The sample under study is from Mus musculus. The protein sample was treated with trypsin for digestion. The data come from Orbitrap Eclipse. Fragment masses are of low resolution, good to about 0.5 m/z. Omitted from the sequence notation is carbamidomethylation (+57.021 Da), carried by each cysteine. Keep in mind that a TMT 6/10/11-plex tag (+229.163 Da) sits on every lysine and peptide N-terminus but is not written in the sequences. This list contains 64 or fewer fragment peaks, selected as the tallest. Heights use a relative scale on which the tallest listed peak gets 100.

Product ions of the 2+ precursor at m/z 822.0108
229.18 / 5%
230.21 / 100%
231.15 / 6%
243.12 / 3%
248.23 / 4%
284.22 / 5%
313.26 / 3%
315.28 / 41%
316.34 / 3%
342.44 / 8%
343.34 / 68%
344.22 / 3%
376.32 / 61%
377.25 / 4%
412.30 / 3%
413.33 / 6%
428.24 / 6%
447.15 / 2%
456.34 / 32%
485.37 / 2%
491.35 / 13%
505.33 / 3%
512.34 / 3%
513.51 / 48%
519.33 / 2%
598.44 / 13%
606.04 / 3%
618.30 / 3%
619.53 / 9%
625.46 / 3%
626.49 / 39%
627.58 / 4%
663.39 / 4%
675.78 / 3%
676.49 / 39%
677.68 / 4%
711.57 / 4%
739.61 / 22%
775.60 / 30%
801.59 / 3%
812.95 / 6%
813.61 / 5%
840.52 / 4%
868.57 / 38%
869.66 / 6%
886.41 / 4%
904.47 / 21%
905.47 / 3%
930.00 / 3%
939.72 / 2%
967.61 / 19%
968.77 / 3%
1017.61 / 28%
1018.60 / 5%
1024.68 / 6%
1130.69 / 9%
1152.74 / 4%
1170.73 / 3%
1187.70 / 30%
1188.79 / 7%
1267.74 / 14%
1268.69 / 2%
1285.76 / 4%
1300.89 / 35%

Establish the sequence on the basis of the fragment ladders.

The neutral mass of the precursor (m/z 822.0108, 2+) is 1642.007 Da.

In the y series, reading runs from the C-terminus and begins at water plus a proton (19.018):
y1 376.32: +357.30 = K(+229.16)
y2 491.35: +115.03 = D
y3 619.53: +128.18 = Q
y4 676.49: +56.96 = G
y5 775.60: +99.11 = V
y6 904.47: +128.87 = E
y7 1017.61: +113.14 = L/I
y8 1130.69: +113.08 = L/I
y9 1187.70: +57.01 = G
y10 1300.89: +113.19 = L/I
From the last y ion to the whole peptide (MH+): 342.12 = L/I with the terminal +229.16

b ions, from the N-terminus, starting at a proton (1.007):
b1 343.34: +342.33 = L/I with the terminal +229.16
b2 456.34: +113.00 = L/I
b3 513.51: +57.17 = G
b4 626.49: +112.98 = L/I
b5 739.61: +113.12 = L/I
b6 868.57: +128.96 = E
b7 967.61: +99.04 = V
b8 1024.68: +57.07 = G
b9 1152.74: +128.06 = Q
b10 1267.74: +115.00 = D
Step from the final b ion to the whole peptide (MH+ - H2O): 357.26 = K(+229.16)

The peptide matched here is IIGILEVGQDK; its mass is calculated as 1642.007 Da. The steps do not tell L from I, so the letters chosen there are not shown by the ladders.

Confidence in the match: secure
Identified fragments:
315.28  a1
343.34  b1
376.32  y1
377.25  y1 13C
456.34  b2
485.37  a3
491.35  y2
513.51  b3
598.44  a4
619.53  y3
626.49  b4
627.58  b4 13C
676.49  y4
677.68  y4 13C
711.57  a5
739.61  b5
775.60  y5
868.57  b6
869.66  b6 13C
904.47  y6
905.47  y6 13C
939.72  a7
967.61  b7
968.77  b7 13C
1017.61  y7
1018.60  y7 13C
1024.68  b8
1130.69  y8
1152.74  b9
1170.73  y9-17
1187.70  y9
1188.79  y9 13C
1267.74  b10
1268.69  b10 13C
1300.89  y10